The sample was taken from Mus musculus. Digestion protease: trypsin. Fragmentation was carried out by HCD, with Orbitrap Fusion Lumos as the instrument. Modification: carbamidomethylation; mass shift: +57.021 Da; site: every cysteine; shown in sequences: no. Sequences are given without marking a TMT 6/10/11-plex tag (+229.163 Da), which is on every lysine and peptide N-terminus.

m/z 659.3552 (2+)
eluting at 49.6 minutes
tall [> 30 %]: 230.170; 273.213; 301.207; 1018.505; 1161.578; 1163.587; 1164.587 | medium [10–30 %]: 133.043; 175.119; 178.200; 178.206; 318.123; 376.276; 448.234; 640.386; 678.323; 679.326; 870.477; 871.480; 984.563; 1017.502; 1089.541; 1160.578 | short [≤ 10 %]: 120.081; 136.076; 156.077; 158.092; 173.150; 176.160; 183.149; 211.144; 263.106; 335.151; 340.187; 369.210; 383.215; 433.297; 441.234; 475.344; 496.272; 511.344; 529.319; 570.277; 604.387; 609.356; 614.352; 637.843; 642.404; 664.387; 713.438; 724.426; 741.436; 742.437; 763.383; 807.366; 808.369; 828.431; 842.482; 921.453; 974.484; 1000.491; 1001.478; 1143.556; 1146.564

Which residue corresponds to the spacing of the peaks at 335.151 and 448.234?
Gap of 113.083 observed, consistent with residue mass 113.084 for leucine or isoleucine (L/I).

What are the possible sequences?
- APLETELCR [0.99]

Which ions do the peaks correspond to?
imm. C(cam) (133.04); y1-NH3 (158.09); y1 (175.12); tag ion (230.17); a1 (273.21); b1 (301.21); y2-NH3 (318.12); y2 (335.15); internal-PLE (340.19); internal-PLET (441.23); y3 (448.23); b3 (511.34); internal-PLETE (570.28); b4 (640.39); y5 (678.32); a5 (713.44); b5 (741.44); y6 (807.37); a6 (842.48); b6 (870.48); y8 (1017.50)

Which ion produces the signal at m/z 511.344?
m/z 511.344 is identified as b3, representing the first 3 residues (APL), charge 1+.

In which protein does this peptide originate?
Thyroid hormone receptor interactor 11 (Trip11, B2RY51), residues 716 to 724.

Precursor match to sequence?
Calculated m/z: 659.3553; error: -0.2 ppm.